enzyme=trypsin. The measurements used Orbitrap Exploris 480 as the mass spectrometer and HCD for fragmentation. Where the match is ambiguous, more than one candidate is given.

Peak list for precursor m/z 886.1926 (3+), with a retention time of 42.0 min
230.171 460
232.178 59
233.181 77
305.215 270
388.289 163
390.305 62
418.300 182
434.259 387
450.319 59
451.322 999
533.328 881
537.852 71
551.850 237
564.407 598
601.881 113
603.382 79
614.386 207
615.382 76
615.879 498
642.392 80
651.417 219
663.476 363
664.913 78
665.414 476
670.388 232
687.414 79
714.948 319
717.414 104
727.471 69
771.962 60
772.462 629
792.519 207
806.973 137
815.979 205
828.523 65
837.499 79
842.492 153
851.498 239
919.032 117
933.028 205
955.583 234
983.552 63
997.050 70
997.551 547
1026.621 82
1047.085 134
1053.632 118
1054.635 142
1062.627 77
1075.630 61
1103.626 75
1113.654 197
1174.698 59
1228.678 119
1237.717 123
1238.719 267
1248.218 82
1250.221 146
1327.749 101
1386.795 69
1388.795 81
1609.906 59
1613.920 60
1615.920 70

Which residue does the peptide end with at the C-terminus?
K = lysine.

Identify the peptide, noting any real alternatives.
(tmtpro)-EVHK(tmtpro)QVVDSAYEVIK(tmtpro) - 99%

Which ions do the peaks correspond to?
y1 (451.32), b2 (533.33), b8 2+ (772.46), y2 (564.41), b12 2+ (997.55), b5 2+ (615.88), b6 2+ (665.41), b1 (434.26), y3 (663.48), b7 2+ (714.95), cleaved tag (305.22), b10 2+ (851.50), b4 2+ (551.85), y5 (955.58), b3 (670.39), y4 (792.52), b11 2+ (933.03), b9 2+ (815.98), y7 (1113.65), b10-H2O 2+ (842.49), b9-H2O 2+ (806.97), b13 2+ (1047.09), y8 (1228.68), y9 (1327.75), y6 (1026.62), a3 (642.39), y13 2+ (1062.63), b14 2+ (1103.63), b9-NH3 (1613.92)

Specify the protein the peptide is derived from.
L-lactate dehydrogenase A chain (Ldha, P06151), residues 229 to 243.

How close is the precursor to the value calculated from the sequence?
Calc. m/z 886.1879, error +5.4 ppm.

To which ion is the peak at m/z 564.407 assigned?
The peak at m/z 564.407 belongs to y2, i.e. the last 2 residues (IK), charge 1+.